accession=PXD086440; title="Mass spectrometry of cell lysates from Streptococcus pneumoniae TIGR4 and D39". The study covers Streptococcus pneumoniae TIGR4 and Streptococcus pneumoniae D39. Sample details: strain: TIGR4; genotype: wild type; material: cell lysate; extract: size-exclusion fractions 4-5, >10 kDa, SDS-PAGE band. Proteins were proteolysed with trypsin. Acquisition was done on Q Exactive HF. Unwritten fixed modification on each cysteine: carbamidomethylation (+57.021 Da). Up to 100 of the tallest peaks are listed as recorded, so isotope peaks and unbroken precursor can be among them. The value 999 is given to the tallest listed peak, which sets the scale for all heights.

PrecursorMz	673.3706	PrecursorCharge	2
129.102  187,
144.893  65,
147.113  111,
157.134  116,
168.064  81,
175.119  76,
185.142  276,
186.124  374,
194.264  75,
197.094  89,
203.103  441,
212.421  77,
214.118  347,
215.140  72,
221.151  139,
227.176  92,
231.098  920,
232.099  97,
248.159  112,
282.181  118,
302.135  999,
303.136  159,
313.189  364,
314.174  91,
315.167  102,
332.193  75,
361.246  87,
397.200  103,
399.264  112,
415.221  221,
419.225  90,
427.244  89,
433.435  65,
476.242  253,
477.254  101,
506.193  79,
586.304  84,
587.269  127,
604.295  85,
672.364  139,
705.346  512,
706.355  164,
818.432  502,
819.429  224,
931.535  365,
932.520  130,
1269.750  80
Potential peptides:
- TEALLLTQGSNAK, 0.99
Calculated monoisotopic mass: 1344.7249 Da; Precursor error: +1.3 ppm; Intensity explained: 63%; Order not fixed by the main ion series: T1-E2, N11-A12
Fragment assignments:
m/z 302.135: b3+
m/z 231.098: b2+
m/z 705.346: y7+
m/z 818.432: y8+
m/z 203.103: a2+
m/z 931.535: y9+
m/z 476.242: y5+
m/z 819.429: y8+ isotope
m/z 415.221: b4+
m/z 129.102: y1-H2O+
m/z 706.355: y7+ isotope
m/z 303.136: b3+ isotope
m/z 587.269: y6-NH3+
m/z 147.113: y1+
m/z 315.167: y3-NH3+
m/z 232.099: b2+ isotope
m/z 227.176: internal LL
m/z 419.225: y4+
m/z 604.295: y6+
m/z 586.304: y6-H2O+
m/z 332.193: y3+
m/z 215.140: internal LT